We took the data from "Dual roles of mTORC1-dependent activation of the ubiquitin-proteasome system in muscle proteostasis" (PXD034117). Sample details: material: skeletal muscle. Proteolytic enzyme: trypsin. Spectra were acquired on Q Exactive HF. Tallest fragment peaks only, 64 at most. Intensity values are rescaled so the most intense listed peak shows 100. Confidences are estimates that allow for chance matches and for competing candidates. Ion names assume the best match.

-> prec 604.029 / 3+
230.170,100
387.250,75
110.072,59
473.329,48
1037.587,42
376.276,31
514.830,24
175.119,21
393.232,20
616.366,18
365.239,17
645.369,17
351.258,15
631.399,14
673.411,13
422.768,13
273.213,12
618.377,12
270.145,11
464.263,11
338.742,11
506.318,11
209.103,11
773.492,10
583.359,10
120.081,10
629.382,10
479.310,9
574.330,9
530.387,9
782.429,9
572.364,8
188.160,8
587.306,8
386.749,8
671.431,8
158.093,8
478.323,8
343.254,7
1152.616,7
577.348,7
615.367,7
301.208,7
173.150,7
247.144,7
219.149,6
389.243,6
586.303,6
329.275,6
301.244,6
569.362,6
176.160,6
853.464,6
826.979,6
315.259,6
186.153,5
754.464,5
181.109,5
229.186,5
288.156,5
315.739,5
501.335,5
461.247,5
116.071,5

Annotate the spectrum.
- whole tag, 230.17
- b3(2+), 387.25
- imm H, 110.07
- y10, 1037.59
- b6(2+), 514.83
- y1, 175.12
- y6, 645.37
- b4(2+), 422.77
- a1, 273.21
- b6-17(2+), 506.32
- b3, 773.49
- b7(2+), 583.36
- b5(2+), 479.31
- y5, 574.33
- y7, 782.43
- y1-17, 158.09
- y11, 1152.62
- b1, 301.21
- y8, 853.46
- y4, 461.25

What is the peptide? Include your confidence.
1. [TMT6plex]-AK[TMT6plex]N[Deamidated]ALAHALQSAR (confidence 99%)

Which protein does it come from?
Myosin-4 (Myh4, Q5SX39), residues 1329 to 1341 (shared; other genes: 1).

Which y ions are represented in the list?
y1, y4, y5, y6, y7, y8, y10 and y11.

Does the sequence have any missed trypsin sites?
No cut occurred after K2, so the count is 1.

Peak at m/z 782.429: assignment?
The ion y7 gives the peak at m/z 782.429; it corresponds to the last 7 residues (HALQSAR), charge 1+.